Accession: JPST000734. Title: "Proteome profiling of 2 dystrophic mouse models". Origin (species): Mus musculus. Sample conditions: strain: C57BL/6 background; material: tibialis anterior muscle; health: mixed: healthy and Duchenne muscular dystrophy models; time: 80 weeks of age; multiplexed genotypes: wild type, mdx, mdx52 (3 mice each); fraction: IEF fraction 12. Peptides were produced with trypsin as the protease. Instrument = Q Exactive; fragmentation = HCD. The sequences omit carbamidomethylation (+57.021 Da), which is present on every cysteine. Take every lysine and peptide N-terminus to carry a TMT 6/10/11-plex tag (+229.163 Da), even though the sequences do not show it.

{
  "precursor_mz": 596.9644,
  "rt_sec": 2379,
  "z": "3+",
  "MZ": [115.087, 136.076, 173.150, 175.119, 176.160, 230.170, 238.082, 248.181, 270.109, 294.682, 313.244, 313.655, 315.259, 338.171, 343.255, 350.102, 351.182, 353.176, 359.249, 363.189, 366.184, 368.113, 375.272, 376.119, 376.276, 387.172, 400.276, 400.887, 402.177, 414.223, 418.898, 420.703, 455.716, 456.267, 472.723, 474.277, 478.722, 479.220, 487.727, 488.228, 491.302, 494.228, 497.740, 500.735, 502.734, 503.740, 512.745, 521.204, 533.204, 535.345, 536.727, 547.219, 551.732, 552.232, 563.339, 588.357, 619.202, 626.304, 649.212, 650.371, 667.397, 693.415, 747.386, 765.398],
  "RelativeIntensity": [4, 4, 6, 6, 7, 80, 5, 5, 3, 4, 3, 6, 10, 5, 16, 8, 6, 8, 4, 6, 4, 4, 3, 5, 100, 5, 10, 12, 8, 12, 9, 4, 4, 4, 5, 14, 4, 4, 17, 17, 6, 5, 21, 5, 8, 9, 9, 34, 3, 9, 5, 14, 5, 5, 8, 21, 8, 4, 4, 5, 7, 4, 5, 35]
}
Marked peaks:
| m/z | ion |
|---|---|
| 376.276 | y1 +K |
| 491.302 | y2 +D |
| 588.357 | y3 +P |
| 294.682 | y3^2+ |
| 420.703 | y5^2+ +D[Cation:Ca]V |
| 512.745 | y7^2+ +PS |
| 343.255 | b1 +I |
| 400.276 | b2 +G |
| 563.339 | b3 +Y |
| 650.371 | b4 +S |
| 765.398 | b5 +D |
| 359.249 | y1-17 |
| 474.277 | y2-17 |
| 503.740 | y7-18^2+ |
| 747.386 | b5-18 |
| 315.259 | a1 |
| 535.345 | a3 |
| 350.102 | internal D[Cation:Ca]VP |
| 649.212 | internal PSD[Cation:Ca]VPD |
| 136.076 | imm(Y) |
| 230.170 | intact tag |
Ranking:
#1 IGYSDPSDVPDK + a calcium ion in place of two protons (+37.947 Da) (site open) - high
Protein: Titin (Ttn, A2ASS6)
Protein's organism: Mus musculus